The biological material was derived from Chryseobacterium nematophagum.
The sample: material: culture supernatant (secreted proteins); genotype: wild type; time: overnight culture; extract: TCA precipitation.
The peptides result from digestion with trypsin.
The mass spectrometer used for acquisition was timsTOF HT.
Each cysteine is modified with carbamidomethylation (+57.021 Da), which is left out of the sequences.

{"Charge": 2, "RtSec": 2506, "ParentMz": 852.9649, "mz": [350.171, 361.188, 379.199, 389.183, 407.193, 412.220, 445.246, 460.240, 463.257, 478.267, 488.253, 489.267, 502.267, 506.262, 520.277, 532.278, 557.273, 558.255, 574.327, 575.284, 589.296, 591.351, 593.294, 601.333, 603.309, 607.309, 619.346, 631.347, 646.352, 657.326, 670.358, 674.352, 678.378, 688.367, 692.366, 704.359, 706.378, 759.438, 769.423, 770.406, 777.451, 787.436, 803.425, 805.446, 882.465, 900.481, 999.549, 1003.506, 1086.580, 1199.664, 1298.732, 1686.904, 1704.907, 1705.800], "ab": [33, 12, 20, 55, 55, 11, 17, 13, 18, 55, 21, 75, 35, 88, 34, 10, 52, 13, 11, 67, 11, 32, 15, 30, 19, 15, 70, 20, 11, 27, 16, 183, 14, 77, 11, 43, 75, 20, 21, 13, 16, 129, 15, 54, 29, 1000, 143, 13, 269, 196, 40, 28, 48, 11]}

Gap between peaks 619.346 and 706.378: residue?
It works out to 87.032, which fits serine (S) (residue mass 87.032).

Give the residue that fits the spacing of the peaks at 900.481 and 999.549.
They sit 99.068 apart, and that matches valine (V) (residue mass 99.068).

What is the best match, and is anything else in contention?
GVSYVLSVPVTNPSGTK - near certain, 99%

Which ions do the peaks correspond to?
350.171 int(VSY), 379.199 a4+, 389.183 b4-H2O+, 407.193 b4+, 412.220 int(PVTN), 463.257 int(SYVL), 478.267 a5+, 488.253 b5-H2O+, 489.267 y5+, 506.262 b5+, 591.351 a6+, 601.333 b6-H2O+, 603.309 y6+, 619.346 b6+, 678.378 a7+, 688.367 b7-H2O+, 704.359 y7+, 706.378 b7+, 777.451 a8+, 787.436 b8-H2O+, 803.425 y8+, 805.446 b8+, 882.465 y9-H2O+, 900.481 y9+, 999.549 y10+, 1086.580 y11+, 1199.664 y12+, 1298.732 y13+

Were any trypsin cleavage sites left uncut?
None were missed.